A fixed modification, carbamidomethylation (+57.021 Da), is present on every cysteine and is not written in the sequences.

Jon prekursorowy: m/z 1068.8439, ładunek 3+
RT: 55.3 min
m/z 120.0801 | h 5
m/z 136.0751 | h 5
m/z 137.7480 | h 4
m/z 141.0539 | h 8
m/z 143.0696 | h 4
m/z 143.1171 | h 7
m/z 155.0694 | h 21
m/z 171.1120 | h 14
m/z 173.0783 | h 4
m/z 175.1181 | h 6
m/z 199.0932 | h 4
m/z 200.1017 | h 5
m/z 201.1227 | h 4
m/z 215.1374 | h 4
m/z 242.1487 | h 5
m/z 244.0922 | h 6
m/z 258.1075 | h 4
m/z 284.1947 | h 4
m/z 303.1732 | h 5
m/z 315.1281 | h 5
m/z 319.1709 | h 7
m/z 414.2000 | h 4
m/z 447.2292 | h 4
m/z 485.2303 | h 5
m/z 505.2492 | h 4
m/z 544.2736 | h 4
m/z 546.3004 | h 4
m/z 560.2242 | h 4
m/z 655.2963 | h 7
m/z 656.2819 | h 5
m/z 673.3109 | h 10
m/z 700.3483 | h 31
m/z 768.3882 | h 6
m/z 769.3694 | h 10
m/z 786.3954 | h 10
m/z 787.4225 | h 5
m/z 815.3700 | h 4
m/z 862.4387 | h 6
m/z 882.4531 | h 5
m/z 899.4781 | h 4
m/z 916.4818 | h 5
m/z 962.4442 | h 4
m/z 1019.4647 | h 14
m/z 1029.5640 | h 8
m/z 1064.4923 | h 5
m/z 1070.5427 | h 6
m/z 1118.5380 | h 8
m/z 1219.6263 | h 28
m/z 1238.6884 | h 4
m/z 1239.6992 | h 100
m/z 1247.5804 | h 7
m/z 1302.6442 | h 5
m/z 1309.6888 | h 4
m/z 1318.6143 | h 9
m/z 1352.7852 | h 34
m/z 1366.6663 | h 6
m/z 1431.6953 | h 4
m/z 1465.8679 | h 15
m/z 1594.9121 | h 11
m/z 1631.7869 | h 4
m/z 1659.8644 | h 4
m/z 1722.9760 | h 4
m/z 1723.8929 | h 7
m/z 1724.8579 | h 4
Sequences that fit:
  VAAQDVTLEVTDEAMAELAEVGFDPHYGAR: high
Modified residues: none | Monoisotopic mass: 3203.5081 Da | Explained intensity: 25% | Bond coverage: 14 of 29 | Residues the ladder does not order: V1-A2, Q4-D5, V6-M15, A16-E17, P25-Y27, G28-A29
What each peak is:
y1 175.1181
y3 303.1732
y6 700.3483
y7 815.3700
y8 962.4442
y9 1019.4647
y10 1118.5380
y11 1247.5804
y12 1318.6143
y13 1431.6953
y15 1631.7869
b2 171.1120
b3 242.1487
b5 485.2303
a2 143.1171
int(AQD) 315.1281
imm F 120.0801
imm Y 136.0751

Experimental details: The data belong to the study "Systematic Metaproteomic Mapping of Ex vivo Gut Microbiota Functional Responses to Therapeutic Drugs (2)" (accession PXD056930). The sample: organism: human gut metagenome; material: feces (ex vivo cultured gut microbiota). Peptides were generated by digestion with trypsin. Acquisition: HCD on Orbitrap Exploris 480.